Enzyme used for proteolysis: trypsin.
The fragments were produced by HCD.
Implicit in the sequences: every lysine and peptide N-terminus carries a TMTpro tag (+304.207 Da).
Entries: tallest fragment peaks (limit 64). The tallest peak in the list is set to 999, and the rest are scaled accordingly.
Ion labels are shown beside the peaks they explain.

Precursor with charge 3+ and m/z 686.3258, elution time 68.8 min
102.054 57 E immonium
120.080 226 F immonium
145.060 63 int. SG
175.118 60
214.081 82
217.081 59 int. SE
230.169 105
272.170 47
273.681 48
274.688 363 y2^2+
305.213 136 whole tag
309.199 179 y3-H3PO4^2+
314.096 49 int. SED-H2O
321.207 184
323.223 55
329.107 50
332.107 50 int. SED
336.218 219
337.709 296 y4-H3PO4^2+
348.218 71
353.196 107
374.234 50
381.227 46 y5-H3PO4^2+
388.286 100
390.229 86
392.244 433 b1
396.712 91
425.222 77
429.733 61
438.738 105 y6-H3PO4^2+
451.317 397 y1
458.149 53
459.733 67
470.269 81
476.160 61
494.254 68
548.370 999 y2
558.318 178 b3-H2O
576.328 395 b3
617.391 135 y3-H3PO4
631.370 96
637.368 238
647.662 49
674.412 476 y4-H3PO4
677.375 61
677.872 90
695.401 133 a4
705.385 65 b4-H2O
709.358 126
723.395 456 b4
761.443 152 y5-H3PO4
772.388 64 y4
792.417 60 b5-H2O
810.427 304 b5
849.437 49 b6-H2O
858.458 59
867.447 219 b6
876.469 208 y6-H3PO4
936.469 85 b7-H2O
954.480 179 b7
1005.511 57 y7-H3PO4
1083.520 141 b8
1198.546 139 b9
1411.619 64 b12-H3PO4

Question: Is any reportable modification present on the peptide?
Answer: Yes, list phosphorylation on S12.

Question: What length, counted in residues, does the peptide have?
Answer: A total of 14 residues.

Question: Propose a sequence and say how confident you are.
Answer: SPSFSGSEDSGS[Phospho]PK
Assignment confidence: 99%

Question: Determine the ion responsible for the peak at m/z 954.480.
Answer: The ion b7 accounts for m/z 954.480: the first 7 residues (SPSFSGS), charge 1+.

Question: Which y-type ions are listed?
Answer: y1, y2 and y4.

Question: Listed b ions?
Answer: b1, b3, b4, b5, b6, b7, b8 and b9.